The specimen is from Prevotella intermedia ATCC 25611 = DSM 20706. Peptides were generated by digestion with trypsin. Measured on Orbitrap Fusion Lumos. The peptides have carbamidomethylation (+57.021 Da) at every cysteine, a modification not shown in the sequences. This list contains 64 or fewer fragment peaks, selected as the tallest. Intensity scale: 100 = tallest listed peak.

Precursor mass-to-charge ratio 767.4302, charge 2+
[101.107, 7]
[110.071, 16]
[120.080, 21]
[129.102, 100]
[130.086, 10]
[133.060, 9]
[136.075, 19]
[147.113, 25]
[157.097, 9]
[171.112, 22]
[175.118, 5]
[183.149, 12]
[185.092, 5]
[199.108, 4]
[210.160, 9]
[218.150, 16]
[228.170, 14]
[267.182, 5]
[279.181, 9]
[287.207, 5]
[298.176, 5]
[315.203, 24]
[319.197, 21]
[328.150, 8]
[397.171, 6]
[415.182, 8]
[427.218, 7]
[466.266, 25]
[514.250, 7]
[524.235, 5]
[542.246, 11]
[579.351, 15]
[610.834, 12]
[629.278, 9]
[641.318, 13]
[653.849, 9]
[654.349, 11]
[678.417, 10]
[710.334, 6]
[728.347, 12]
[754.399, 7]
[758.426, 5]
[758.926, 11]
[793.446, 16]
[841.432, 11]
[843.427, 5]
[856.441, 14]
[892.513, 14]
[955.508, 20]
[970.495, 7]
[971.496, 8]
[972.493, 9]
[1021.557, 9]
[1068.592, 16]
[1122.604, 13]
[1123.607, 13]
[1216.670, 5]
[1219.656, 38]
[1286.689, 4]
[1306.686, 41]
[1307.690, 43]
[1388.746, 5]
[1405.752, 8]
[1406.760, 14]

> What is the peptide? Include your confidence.
KVSPTEVDVIFTAK
Match confidence: very strong, 99%

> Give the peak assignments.
101.107 -> a1, 120.080 -> imm F, 129.102 -> y1-H2O, 130.086 -> y1-NH3, 147.113 -> y1, 157.097 -> internal-SP-CO, 171.112 -> internal-PT-CO, 185.092 -> internal-SP, 199.108 -> internal-PT, 210.160 -> b2-H2O, 218.150 -> y2, 228.170 -> b2, 287.207 -> a3, 298.176 -> b3-NH3, 315.203 -> b3, 319.197 -> y3, 328.150 -> internal-PTE, 415.182 -> internal-SPTE, 427.218 -> internal-PTEV, 466.266 -> y4, 542.246 -> internal-PTEVD, 579.351 -> y5, 641.318 -> internal-PTEVDV, 653.849 -> y12++, 654.349 -> y12++ isotope, 678.417 -> y6, 758.426 -> precursor-H2O++, 793.446 -> y7, 856.441 -> b8, 892.513 -> y8, 955.508 -> b9, 1021.557 -> y9, 1068.592 -> b10, 1122.604 -> y10, 1123.607 -> y10 isotope, 1219.656 -> y11, 1306.686 -> y12, 1307.690 -> y12 isotope, 1405.752 -> y13